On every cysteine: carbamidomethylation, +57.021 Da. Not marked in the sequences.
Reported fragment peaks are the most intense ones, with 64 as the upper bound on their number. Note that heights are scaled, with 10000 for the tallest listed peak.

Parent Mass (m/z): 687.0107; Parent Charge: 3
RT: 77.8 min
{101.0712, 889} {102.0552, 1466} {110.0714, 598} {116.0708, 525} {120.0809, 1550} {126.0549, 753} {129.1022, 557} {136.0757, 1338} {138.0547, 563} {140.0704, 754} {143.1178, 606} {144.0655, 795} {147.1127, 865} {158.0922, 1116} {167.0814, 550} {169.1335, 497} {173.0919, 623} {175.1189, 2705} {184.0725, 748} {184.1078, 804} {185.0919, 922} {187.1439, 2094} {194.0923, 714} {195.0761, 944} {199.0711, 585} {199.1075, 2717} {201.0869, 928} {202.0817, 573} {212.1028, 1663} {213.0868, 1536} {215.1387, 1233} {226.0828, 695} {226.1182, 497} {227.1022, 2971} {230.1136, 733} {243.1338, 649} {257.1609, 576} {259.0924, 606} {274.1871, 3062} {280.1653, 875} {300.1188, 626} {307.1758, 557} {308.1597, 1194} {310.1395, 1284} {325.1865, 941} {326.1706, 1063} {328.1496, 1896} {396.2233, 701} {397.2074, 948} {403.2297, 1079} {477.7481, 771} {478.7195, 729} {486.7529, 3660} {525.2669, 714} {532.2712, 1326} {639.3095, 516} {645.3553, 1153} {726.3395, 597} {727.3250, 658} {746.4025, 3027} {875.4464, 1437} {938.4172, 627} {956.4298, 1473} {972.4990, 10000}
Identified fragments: 175.1189 y(1) +R | 274.1871 y(2) +V | 403.2297 y(3) +E | 532.2712 y(4) +E | 645.3553 y(5) +I | 746.4025 y(6) +T | 875.4464 y(7) +E | 972.4990 y(8) +P | 486.7529 y(8)(2+) | 230.1136 b(2) +QT | 158.0922 y(1)-17 | 257.1609 y(2)-17 | 477.7481 y(8)-18(2+) | 212.1028 b(2)-18 | 213.0868 b(2)-17 | 325.1865 b(3)-18 | 326.1706 b(3)-17 | 396.2233 b(4)-18 | 397.2074 b(4)-17 | 525.2669 b(5)-18 | 639.3095 b(6)-18 | 726.3395 b(7)-18 | 727.3250 b(7)-17 | 956.4298 b(9)-18 | 101.0712 a(1) | 173.0919 int. AE-28 | 184.0725 int. NS-18 | 187.1439 int. TI-28 | 199.1075 int. PE-28 | 201.0869 int. AE | 202.0817 int. NS | 215.1387 int. TI | 227.1022 int. PE | 243.1338 int. IE | 259.0924 int. EE | 310.1395 int. PET-18 | 328.1496 int. PET | 102.0552 imm E
Candidates:
- QTIAENSETLPETIEEVR	near certain, 99%
Chemical formula: C86H143N23O35
Calculated mass: 2058.0117 Da
Share of listed intensity explained: 75%
Bonds covered: 9 of 17
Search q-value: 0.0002
Protein match: Hypoxia up-regulated protein 1 (Bm5992, A0A0H5SB56)
Organism: Brugia malayi
Order not fixed by the main ion series: Q1-T2, I3-L10

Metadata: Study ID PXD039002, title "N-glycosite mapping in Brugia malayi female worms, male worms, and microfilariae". The biological source of the sample is Brugia malayi. The sample: material: microfilariae; time: microfilariae; treatment: PNGase F deglycosylation in 18O water; extract: total tryptic peptides (no enrichment). Cleavage enzyme: trypsin. Instrument: Q Exactive (fragmentation by HCD).